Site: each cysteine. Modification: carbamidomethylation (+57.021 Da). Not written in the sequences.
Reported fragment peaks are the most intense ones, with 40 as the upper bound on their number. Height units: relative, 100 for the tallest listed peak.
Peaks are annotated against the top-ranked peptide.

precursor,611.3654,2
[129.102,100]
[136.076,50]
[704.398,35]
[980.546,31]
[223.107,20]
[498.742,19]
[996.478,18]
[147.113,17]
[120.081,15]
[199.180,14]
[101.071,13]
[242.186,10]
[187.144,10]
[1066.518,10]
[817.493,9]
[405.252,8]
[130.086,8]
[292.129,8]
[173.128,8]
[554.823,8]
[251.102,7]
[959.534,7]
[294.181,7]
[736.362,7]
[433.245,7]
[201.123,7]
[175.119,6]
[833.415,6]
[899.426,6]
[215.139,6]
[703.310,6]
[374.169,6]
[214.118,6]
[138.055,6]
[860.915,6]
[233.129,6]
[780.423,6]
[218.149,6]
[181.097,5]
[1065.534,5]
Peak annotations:
120.081 imm F
129.102 y1-H2O
130.086 y1-NH3
136.076 imm Y
147.113 y1
201.123 y2-NH3
218.149 y2
242.186 b2
374.169 internal PEF
405.252 b3
554.823 y9^2+
704.398 y6
980.546 y8
Best candidate: IKYIPEFIAK (prob. 99%)
Mods: none
Formula: C61H96N12O14
Matched intensity: 56%
Bond coverage: 6 of 9
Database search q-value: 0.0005
Species: Bacteroides intestinalis
Neutral mass: 1220.716 Da

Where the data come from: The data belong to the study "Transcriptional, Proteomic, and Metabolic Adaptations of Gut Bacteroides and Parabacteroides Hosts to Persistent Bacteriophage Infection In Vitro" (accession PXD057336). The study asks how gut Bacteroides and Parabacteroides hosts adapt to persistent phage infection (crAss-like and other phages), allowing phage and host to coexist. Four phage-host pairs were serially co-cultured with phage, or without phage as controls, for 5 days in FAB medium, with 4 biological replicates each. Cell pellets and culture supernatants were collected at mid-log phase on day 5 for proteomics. Protease: trypsin. Instrument = Orbitrap Exploris 480; fragmentation = HCD.